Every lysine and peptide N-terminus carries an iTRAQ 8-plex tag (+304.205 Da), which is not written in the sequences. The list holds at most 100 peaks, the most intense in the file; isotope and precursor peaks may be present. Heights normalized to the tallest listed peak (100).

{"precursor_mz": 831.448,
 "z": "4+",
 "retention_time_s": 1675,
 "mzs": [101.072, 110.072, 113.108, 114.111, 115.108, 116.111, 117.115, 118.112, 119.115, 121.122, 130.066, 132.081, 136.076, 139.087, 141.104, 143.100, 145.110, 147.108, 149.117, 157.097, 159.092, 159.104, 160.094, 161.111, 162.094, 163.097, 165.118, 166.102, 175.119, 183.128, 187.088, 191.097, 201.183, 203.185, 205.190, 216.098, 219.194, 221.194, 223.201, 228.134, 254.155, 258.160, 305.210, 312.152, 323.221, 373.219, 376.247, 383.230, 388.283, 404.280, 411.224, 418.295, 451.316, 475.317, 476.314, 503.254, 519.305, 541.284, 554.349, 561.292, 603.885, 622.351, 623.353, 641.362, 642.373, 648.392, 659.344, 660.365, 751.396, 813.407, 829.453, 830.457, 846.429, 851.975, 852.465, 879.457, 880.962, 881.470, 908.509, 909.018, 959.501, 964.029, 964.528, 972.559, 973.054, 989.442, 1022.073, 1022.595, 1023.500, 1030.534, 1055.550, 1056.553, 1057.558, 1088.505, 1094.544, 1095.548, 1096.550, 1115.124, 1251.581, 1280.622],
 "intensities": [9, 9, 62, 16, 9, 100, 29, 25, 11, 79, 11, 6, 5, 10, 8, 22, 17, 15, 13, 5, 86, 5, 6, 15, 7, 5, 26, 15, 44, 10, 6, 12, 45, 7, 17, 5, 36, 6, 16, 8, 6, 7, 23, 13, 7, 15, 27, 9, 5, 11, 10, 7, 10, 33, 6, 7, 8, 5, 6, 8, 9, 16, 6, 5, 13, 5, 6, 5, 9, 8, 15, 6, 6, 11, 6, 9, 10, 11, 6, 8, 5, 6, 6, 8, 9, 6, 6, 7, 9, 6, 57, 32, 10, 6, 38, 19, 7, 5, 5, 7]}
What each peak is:
101.072	Q immonium
113.108	reporter
114.111	reporter
115.108	reporter
116.111	reporter
117.115	reporter
118.112	reporter
119.115	reporter
121.122	reporter
159.092	W immonium
160.094	W immonium 13C
175.119	y1
216.098	internal-SGA
305.210	cleaved tag
376.247	b1
475.317	b2
622.351	b3
623.353	b3 13C
659.344	y5
751.396	b4
829.453	y7
830.457	y7 13C
851.975	y12++
879.457	b5
908.509	y13++
909.018	y13++ 13C
964.029	y14-NH3++
964.528	y14-NH3++ 13C
972.559	y14++
973.054	y14++ 13C
1022.073	y15++
1023.500	b7
1055.550	y9
1056.553	y9 13C
1057.558	y9 13C2
1094.544	b8
1095.548	b8 13C
1096.550	b8 13C2
1115.124	y16++
1280.622	b9
Plausible peptides: {"AVM(ox)EQSGAWVQLSQKPEGINLQER": "99%"}
Formula: C130[13C]14H236N40[15N]2O45S | Share of listed intensity explained: 59% | Observed mass: 3321.763 Da

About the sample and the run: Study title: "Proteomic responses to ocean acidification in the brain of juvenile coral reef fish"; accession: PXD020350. Organism(s): Acanthochromis polyacanthus. Experimental condition: material: whole brain; time: juvenile, 5 weeks old; extract: protein, tryptic peptides, SCX fractionated; mixed channels: control and elevated CO2 (short-term, long-term, inter-generational) for sensitive and tolerant parental phenotypes. Enzymatic digestion was performed using trypsin. Spectra from Q Exactive HF.